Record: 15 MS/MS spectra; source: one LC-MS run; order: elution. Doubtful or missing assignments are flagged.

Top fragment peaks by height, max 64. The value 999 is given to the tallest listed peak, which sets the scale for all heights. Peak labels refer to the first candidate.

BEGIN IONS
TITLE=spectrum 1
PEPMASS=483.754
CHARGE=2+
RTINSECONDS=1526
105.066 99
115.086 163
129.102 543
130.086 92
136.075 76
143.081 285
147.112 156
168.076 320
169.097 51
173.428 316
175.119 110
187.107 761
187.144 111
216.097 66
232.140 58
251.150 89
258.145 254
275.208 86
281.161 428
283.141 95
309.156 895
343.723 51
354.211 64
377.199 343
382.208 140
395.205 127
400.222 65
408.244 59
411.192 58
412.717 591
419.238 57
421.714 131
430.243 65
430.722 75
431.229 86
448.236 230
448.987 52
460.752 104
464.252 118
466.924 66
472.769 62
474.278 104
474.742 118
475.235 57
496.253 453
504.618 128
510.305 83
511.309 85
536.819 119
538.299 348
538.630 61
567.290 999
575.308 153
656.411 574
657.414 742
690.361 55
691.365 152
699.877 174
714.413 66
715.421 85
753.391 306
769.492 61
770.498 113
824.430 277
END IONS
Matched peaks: y1 at 175.119, y2 at 232.140, y3 at 395.205, y4 at 496.253, y5 at 567.290, y6 at 753.391, y6 2+ at 377.199, y7 at 824.430, y7 2+ at 412.717, y8 2+ at 448.236, b2 at 143.081, b4 at 400.222, b4-H2O at 382.208, a2 at 115.086, imm(Y) at 136.075
Likeliest peptide: AAAK(+58.01)ATYGR
Confidence: 0.75

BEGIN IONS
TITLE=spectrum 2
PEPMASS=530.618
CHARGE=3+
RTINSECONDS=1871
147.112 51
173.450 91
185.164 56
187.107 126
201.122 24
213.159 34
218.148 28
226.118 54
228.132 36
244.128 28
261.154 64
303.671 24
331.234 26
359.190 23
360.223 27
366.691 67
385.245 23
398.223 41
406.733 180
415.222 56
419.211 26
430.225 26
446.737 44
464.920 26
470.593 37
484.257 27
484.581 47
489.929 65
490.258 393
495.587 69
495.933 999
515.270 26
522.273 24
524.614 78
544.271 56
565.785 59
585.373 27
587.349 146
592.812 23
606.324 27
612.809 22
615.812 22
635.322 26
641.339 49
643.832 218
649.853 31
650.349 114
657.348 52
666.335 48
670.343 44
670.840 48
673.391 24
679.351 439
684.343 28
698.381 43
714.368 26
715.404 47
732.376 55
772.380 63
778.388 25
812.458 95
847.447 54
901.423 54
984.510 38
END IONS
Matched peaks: y1 at 147.112, y2 at 261.154, y3 at 360.223, y6 at 587.349, y7 at 715.404, y8 at 812.458, y8 2+ at 406.733, y10 at 984.510, b6 2+ at 303.671, b8 at 778.388, b13 2+ at 615.812, y2-NH3 at 244.128, y7-NH3 at 698.381, y8-NH3 2+ at 398.223, precursor-H2O 3+ at 524.614
Likeliest peptide: HTKPAAGS(+27.99)PQGGIVNK
Confidence: 0.40

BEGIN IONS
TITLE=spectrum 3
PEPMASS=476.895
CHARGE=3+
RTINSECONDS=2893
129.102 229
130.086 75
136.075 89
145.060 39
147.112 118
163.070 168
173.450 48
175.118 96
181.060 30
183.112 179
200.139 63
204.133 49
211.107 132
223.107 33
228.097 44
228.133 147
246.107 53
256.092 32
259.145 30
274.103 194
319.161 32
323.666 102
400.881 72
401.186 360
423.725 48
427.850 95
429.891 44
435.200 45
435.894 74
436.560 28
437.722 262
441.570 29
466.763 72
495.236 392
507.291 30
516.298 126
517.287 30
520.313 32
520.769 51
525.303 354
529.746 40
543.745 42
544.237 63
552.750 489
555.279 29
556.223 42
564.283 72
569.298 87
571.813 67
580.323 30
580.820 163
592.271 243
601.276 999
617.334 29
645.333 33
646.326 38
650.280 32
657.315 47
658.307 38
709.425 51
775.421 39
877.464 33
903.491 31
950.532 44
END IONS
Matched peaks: y1 at 175.118, y4 at 517.287, y4 2+ at 259.145, y5 at 646.326, y5 2+ at 323.666, y7 2+ at 437.722, y8 2+ at 495.236, y9 2+ at 552.750, y10 2+ at 601.276, y10 3+ at 401.186, b2 at 228.133, y9-H2O 2+ at 543.745, y9-NH3 2+ at 544.237, y10-H2O 2+ at 592.271, b2-NH3 at 211.107, a2 at 200.139, internal-PN(+0.98)DLD at 556.223
Likeliest peptide: LNPN(+0.98)DLDEEGRR
Confidence: 0.99
Monoisotopic mass: 1427.6641 Da; Share of listed intensity explained: 51%

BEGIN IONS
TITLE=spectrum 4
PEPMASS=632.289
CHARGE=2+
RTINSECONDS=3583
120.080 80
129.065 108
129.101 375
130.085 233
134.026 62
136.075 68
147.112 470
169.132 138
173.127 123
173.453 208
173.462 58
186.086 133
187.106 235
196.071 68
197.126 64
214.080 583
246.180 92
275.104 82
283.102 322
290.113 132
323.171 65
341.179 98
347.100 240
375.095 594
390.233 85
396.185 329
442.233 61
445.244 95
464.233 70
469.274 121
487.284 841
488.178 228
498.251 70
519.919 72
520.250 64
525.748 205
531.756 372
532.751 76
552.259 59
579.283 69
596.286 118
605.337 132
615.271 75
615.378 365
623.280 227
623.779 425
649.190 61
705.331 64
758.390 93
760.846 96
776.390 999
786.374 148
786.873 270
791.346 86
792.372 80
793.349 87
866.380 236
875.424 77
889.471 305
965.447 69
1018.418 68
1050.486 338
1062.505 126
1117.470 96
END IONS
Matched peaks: y1 at 147.112, y2 at 246.180, y4 at 390.233, y5 at 487.284, y6 at 615.378, y7 at 776.390, y8 at 889.471, y8 2+ at 445.244, y9 at 1050.486, y9 2+ at 525.748, b2 at 214.080, b3 at 375.095, b4 at 488.178, b5 at 649.190, y1-H2O at 129.101, y1-NH3 at 130.085, y5-H2O at 469.274, b2-H2O at 196.071, a2 at 186.086, a3 at 347.100, precursor-H2O 2+ at 623.280, internal-SV at 187.106, internal-C[+58.0055]L at 275.104, internal-C[+58.0055]K at 290.113, internal-PGSV at 341.179
Likeliest peptide: [+27.9949]-GQC[+58.0055]LC[+58.0055]KPGSVK
Confidence: 0.40

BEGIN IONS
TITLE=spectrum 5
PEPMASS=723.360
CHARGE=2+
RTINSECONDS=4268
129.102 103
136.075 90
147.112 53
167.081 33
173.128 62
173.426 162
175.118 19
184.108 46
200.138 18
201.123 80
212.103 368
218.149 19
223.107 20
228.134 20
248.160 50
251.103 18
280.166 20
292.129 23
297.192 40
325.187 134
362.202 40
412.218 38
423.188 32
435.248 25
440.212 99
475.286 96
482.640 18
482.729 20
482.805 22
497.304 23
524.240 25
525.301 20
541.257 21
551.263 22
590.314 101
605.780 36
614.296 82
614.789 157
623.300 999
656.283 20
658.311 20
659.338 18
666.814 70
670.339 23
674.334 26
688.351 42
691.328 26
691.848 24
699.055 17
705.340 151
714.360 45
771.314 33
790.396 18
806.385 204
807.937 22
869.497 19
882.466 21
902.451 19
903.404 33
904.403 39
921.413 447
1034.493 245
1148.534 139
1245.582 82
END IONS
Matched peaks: y1 at 147.112, y2 at 248.160, y3 at 362.202, y4 at 475.286, y5 at 590.314, y6 at 705.340, y7 at 806.385, y8 at 921.413, y9 at 1034.493, y10 at 1148.534, y11 at 1245.582, y11 2+ at 623.300, y12 2+ at 666.814, b2 at 201.123, b4 at 412.218, b5 at 525.301, y1-H2O at 129.102, y8-H2O at 903.404, y11-H2O 2+ at 614.296, y11-NH3 2+ at 614.789, b3-H2O at 280.166, a2 at 173.128, a5 at 497.304, internal-PN-CO at 184.108, internal-NI-CO at 200.138, internal-PN at 212.103, internal-NI at 228.134, internal-PNI at 325.187, internal-PNID at 440.212, internal-PNIDT at 541.257, internal-PNIDTN(+0.98) at 656.283
Likeliest peptide: LSPNIDTN(+0.98)DLNTK
Confidence: 0.99
Monoisotopic mass: 1444.7046 Da; Share of listed intensity explained: 80%

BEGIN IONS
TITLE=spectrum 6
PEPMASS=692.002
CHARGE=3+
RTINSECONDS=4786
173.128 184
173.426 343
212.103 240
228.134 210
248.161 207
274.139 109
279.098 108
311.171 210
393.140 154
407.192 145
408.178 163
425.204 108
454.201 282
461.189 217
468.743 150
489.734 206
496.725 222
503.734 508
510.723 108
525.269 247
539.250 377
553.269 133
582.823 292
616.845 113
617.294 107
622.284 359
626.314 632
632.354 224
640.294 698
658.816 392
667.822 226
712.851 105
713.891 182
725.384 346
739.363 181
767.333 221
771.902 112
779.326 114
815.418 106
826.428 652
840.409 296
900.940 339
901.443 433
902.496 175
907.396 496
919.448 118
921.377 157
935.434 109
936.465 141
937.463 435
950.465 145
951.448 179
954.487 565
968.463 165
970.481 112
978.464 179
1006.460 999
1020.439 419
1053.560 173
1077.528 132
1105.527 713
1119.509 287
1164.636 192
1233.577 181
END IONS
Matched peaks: no assignments
Likeliest peptide: no confident match

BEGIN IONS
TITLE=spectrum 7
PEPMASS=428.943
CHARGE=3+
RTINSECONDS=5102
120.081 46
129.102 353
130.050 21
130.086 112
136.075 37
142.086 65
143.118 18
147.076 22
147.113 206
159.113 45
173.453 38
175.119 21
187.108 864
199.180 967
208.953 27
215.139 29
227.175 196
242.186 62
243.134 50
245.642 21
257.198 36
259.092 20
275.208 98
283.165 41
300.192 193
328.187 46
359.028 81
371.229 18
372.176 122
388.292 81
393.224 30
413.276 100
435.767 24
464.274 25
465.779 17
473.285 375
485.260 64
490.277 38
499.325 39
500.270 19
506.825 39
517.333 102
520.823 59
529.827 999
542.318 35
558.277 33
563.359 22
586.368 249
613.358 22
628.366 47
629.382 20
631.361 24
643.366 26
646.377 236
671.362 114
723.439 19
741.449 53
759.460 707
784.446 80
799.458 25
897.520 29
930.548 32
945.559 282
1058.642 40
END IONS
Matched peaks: y1 at 147.113, y2 at 275.208, y3 at 388.292, y4 at 517.333, y5 at 646.377, y6 at 759.460, y7 at 945.559, y7 2+ at 473.285, y8 at 1058.642, y8 2+ at 529.827, y9 2+ at 586.368, b2 at 227.175, y1-H2O at 129.102, y1-NH3 at 130.086, y2-H2O at 257.198, y4-H2O at 499.325, y5-H2O at 628.366, y6-H2O at 741.449, y6-H2O 2+ at 371.229, y7-H2O 2+ at 464.274, y8-H2O 2+ at 520.823, a2 at 199.180, internal-IE-CO at 215.139, internal-LK at 242.186, internal-IE at 243.134, internal-EE at 259.092, internal-LK(+58.01) at 300.192, internal-IEE at 372.176, internal-ILK(+58.01) at 413.276, internal-IEEL at 485.260, internal-EELK at 500.270, internal-LK(+58.01)IE at 542.318, internal-K(+58.01)IEE at 558.277
Likeliest peptide: LILK(+58.01)IEELKK
Confidence: 0.75

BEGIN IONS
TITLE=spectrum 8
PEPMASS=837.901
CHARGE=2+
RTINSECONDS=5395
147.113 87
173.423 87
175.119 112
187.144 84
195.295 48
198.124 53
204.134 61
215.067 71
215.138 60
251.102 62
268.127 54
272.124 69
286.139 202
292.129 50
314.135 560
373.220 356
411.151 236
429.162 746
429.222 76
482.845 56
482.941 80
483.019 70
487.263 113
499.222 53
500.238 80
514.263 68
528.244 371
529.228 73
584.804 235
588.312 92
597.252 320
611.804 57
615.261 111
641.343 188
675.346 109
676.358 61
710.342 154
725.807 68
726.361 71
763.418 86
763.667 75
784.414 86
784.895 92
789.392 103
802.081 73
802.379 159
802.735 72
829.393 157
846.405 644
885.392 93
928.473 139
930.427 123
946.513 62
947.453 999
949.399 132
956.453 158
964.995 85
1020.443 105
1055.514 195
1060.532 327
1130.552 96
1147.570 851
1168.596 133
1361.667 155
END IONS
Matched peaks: y1 at 175.119, y3 at 373.220, y4 at 487.263, y5 at 588.312, y6 at 675.346, y7 at 789.392, y8 at 846.405, y9 at 947.453, y10 at 1060.532, y11 at 1147.570, y13 at 1361.667, b2 at 215.067, b3 at 314.135, b4 at 429.162, b6 at 615.261, b8 at 829.393, y9-NH3 at 930.427, y11-NH3 at 1130.552, b4-H2O at 411.151, b6-H2O at 597.252, b7-H2O at 710.342, a3 at 286.139, internal-IT-CO at 187.144, internal-IT at 215.138, internal-GVD at 272.124
Likeliest peptide: (+27.99)-EGVDVSITGNSTNPTR
Confidence: 0.90
Monoisotopic mass: 1673.7857 Da; Share of listed intensity explained: 64%

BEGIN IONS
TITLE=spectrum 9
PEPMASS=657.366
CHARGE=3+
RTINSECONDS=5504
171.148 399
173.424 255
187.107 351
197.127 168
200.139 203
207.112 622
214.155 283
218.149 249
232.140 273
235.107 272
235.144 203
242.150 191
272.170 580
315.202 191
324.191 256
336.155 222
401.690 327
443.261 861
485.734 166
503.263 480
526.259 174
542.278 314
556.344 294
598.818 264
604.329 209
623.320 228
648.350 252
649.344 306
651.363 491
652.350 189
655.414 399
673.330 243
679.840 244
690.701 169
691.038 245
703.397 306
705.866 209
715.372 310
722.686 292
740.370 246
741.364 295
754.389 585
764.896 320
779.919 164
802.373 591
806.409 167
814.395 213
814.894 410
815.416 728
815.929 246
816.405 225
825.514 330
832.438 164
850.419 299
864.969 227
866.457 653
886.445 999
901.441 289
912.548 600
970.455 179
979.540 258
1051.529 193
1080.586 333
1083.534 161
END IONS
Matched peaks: y2 at 218.149, y5 at 443.261, y6 at 556.344, y7 at 655.414, y9 at 825.514, y10 at 912.548, y15 2+ at 779.919, y17 2+ at 864.969, b2 at 242.150, y2-H2O at 200.139, b3-NH3 at 324.191, a2 at 214.155, precursor-H2O 3+ at 651.363
Likeliest peptide: QLVAEETTK(+58.01)SGIVLPGAAK
Confidence: 0.35

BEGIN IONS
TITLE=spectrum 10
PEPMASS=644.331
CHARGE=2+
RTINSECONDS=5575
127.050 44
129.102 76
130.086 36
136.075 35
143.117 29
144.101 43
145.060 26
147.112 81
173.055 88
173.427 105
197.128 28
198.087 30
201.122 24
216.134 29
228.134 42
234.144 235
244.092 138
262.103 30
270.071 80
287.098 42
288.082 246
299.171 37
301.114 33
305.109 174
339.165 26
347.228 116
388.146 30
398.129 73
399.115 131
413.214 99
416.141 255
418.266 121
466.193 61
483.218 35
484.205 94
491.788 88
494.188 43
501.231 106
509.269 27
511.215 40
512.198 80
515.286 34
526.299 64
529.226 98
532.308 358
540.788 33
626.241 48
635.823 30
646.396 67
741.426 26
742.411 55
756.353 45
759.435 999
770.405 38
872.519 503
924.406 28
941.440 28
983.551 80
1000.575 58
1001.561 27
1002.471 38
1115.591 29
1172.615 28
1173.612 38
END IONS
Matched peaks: y1 at 147.112, y2 at 234.144, y3 at 347.228, y4 at 418.266, y5 at 532.308, y7 at 759.435, y8 at 872.519, y9 at 1000.575, y11 at 1172.615, b2 at 173.055, b3 at 288.082, b4 at 416.141, b5 at 529.226, b7 at 756.353, b9 at 941.440, y1-H2O at 129.102, y1-NH3 at 130.086, y2-H2O at 216.134, y5-NH3 at 515.286, y7-H2O at 741.426, y7-NH3 at 742.411, y9-NH3 at 983.551, y9-H2O 2+ at 491.788, b3-H2O at 270.071, b4-H2O at 398.129, b4-NH3 at 399.115, b5-H2O at 511.215, b5-NH3 at 512.198, b6-NH3 at 626.241, b9-NH3 at 924.406, a2 at 145.060, a4 at 388.146, a5 at 501.231, precursor-NH3 2+ at 635.823, internal-LS at 201.122, internal-IN at 228.134, internal-DQ at 244.092, internal-INA at 299.171, internal-GDQ at 301.114, internal-NINA at 413.214, y11 13C at 1173.612
Likeliest peptide: N(+0.98)GDQININALSK
Confidence: 0.98
Monoisotopic mass: 1286.6466 Da; Share of listed intensity explained: 81%

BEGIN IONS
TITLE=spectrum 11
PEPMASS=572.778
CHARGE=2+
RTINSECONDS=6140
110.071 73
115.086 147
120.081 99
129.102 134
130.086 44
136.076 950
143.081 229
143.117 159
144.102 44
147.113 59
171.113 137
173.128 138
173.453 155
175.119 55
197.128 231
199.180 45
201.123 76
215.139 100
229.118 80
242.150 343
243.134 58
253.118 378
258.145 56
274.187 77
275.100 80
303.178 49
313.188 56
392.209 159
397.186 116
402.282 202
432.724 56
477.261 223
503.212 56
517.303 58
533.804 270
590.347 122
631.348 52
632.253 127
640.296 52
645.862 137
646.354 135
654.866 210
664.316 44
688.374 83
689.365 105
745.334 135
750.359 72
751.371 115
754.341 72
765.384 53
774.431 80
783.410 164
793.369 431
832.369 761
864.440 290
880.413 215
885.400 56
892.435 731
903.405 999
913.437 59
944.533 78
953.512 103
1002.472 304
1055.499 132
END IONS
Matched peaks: y2 at 253.118, y4 at 503.212, y5 at 632.253, y6 at 745.334, y7 at 832.369, y8 at 903.405, y9 at 1002.472, b2 at 143.081, b3 at 242.150, b4 at 313.188, b8 at 793.369, b9 at 892.435, b10 at 1055.499, y8-H2O at 885.400, a2 at 115.086, a9 at 864.440, internal-AV-CO at 143.117, internal-AV at 171.113, internal-SI-CO at 173.128, internal-SI at 201.123, internal-IE-CO at 215.139, internal-IE at 243.134, internal-VAS at 258.145, imm(Y) at 136.076
Likeliest peptide: AAVASIEEVYA + a sodium ion in place of a proton (+21.982 Da) (site open)
Confidence: 0.90

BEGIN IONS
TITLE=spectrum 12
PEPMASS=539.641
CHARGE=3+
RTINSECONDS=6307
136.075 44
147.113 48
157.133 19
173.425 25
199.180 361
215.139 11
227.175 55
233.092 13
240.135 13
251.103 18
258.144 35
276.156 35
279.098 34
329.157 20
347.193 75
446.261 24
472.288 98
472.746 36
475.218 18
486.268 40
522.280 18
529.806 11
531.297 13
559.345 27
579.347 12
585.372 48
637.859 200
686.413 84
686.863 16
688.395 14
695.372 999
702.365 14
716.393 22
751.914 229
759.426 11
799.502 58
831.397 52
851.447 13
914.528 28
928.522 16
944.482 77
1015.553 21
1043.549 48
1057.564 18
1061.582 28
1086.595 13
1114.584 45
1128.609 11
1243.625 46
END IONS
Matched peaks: y1 at 147.113, y2 at 276.156, y3 at 347.193, y4 at 446.261, y5 at 559.345, y7 at 851.447, y9 at 1061.582, y9 2+ at 531.297, y11 2+ at 637.859, y12 2+ at 695.372, y13 2+ at 751.914, b2 at 227.175, b8 at 928.522, b9 at 1057.564, y2-H2O at 258.144, y12-NH3 2+ at 686.863, a2 at 199.180, internal-DGR at 329.157, imm(Y) at 136.075
Likeliest peptide: LIDGRPLYELVAEK picked at isotope +1
Confidence: 0.99
Monoisotopic mass: 1614.8981 Da; Share of listed intensity explained: 70%

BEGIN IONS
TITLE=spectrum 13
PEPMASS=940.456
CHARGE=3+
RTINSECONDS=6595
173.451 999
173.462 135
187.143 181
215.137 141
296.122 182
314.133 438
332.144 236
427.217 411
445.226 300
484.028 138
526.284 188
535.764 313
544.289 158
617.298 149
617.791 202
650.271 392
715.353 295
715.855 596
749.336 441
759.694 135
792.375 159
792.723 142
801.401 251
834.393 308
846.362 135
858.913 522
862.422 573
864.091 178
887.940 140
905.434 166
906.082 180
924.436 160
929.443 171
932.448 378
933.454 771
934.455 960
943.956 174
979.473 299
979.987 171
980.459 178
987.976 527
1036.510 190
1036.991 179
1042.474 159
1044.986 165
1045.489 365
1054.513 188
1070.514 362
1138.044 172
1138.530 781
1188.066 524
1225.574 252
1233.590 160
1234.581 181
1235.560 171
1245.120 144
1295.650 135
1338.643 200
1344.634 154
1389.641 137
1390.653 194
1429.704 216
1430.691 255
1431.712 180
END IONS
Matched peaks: y4 at 650.271, y5 at 749.336, y6 at 862.422, y7 at 933.454, y8 at 1070.514, y8 2+ at 535.764, y9 at 1233.590, y9 2+ at 617.298, y11 at 1429.704, y11 2+ at 715.353, y14 2+ at 858.913, y17 2+ at 1044.986, y18 2+ at 1138.044, b3 at 332.144, b4 at 445.226, b5 at 544.289, b12 at 1389.641, b3-H2O at 314.133, b4-H2O at 427.217, b5-H2O at 526.284, precursor-NH3 3+ at 934.455, internal-TI-CO at 187.143, internal-TI at 215.137, y11 2+ 13C at 715.855, y17 2+ 13C at 1045.489, b12 13C at 1390.653
Likeliest peptide: ETTIVWDKETGEPVYHAIVWQC[+58.0055]R picked at isotope +1
Confidence: 0.90

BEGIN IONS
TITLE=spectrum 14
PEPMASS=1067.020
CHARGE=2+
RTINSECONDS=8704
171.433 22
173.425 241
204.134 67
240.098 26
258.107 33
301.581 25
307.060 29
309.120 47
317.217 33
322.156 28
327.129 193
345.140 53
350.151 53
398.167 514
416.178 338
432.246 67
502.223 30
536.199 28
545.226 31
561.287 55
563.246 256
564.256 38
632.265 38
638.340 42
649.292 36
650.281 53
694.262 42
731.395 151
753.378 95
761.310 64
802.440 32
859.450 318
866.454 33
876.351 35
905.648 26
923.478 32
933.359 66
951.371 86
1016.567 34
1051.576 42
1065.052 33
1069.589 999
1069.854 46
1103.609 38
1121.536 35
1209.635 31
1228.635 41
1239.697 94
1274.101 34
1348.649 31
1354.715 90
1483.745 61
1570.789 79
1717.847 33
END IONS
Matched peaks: y2 at 204.134, y3 at 317.217, y4 at 432.246, y5 at 561.287, y7 at 731.395, y8 at 802.440, y9 at 859.450, y11 at 1069.589, y13 at 1239.697, y14 at 1354.715, y15 at 1483.745, y16 at 1570.789, y17 at 1717.847, b2 at 258.107, b3 at 345.140, b4 at 416.178, b5 at 563.246, b6 at 650.281, b9 at 951.371, y11-H2O at 1051.576, b2-H2O at 240.098, b3-H2O at 327.129, b4-H2O at 398.167, b5-H2O at 545.226, b6-H2O at 632.265, b7-H2O at 761.310, b8-H2O at 876.351, b9-H2O at 933.359
Likeliest peptide: (+27.99)-TQSAFSEDGLPIGAGLEDLGK
Confidence: 0.90
Monoisotopic mass: 2132.0273 Da; Share of listed intensity explained: 77%

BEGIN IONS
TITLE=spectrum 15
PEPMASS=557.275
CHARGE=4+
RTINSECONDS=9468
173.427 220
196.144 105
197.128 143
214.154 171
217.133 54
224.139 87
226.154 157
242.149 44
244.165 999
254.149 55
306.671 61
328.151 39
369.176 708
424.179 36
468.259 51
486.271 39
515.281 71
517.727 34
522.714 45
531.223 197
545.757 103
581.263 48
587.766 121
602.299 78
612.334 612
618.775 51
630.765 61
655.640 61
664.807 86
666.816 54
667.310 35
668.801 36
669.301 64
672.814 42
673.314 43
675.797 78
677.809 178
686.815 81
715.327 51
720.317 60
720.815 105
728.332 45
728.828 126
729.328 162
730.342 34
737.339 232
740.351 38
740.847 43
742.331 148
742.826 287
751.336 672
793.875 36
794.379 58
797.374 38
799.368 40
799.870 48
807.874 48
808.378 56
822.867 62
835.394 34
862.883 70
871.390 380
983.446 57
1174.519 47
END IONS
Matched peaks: y2 at 244.165, y5 at 515.281, y6 at 612.334, y6 2+ at 306.671, y12 2+ at 666.816, y13 2+ at 740.351, y14 2+ at 797.374, b2 at 242.149, b4 at 486.271, b9 at 1174.519, y2-H2O at 226.154, b2-H2O at 224.139, b4-H2O at 468.259, a2 at 214.154, internal-PGV at 254.149, internal-PTE at 328.151, internal-PGVD at 369.176, y13 2+ 13C at 740.847
Likeliest peptide: QLPFFNFEIPTELPGVDPK with a calcium ion in place of two protons (+37.947 Da) (unlocalised)
Confidence: 0.90

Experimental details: Recorded for this sample: material: cell lysate; treatment: vehicle (DMSO); time: 4 h. Cleaved with trypsin. Recorded on Orbitrap Fusion.